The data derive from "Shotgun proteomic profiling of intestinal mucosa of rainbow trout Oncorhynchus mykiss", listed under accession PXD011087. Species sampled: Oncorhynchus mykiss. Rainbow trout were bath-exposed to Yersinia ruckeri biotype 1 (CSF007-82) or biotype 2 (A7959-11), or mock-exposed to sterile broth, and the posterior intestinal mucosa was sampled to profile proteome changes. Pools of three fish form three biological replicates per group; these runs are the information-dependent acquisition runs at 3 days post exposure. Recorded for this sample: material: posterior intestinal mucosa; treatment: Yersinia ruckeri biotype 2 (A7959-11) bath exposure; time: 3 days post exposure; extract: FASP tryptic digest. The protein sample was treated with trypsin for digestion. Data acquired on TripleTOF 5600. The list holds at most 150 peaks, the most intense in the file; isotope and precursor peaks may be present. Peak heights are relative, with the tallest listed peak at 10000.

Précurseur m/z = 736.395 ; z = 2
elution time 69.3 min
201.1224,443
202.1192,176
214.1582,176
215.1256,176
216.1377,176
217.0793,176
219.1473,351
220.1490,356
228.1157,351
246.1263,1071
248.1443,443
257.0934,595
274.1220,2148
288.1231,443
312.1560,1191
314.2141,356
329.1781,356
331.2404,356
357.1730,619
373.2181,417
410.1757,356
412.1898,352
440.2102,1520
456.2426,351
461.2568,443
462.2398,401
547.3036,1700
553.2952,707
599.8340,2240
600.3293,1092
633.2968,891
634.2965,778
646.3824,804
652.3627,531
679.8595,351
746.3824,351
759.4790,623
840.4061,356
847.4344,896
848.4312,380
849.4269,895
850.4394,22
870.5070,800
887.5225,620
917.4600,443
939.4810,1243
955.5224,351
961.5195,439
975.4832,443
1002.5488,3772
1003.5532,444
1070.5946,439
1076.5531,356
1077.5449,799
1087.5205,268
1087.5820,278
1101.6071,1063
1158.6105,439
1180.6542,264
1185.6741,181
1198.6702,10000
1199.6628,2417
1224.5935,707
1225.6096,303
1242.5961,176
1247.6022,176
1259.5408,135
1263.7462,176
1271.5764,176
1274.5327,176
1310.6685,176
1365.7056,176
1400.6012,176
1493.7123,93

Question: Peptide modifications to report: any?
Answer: Yes, namely carbamidomethylation on C2.

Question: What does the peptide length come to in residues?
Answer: Residue count: 13.

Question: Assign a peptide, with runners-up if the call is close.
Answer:
  IC[Carbamidomethyl]PVDQLVSEAIK | 0.99

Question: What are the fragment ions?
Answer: 331.2404 = y3; 547.3036 = y5; 646.3824 = y6; 887.5225 = y8; 1002.5488 = y9; 1101.6071 = y10; 1198.6702 = y11; 599.8340 = y11^2; 679.8595 = y12^2; 274.1220 = b2; 314.2141 = y3-NH3; 870.5070 = y8-NH3; 1180.6542 = y11-H2O; 246.1263 = a2; 312.1560 = PVD internal; 456.2426 = VDQL internal; 553.2952 = PVDQL internal; 1003.5532 = y9 13C

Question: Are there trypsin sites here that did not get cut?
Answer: Missed sites: 0.

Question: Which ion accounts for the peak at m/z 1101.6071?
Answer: The peak at m/z 1101.6071 is assigned to y10, which represents the last 10 residues (VDQLVSEAIK), charge 1+.

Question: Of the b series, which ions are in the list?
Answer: b2.

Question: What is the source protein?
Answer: Enoyl-CoA hydratase, mitochondrial (ECHM, C1BHA3), residues 212 to 224 (shared; other genes: 4).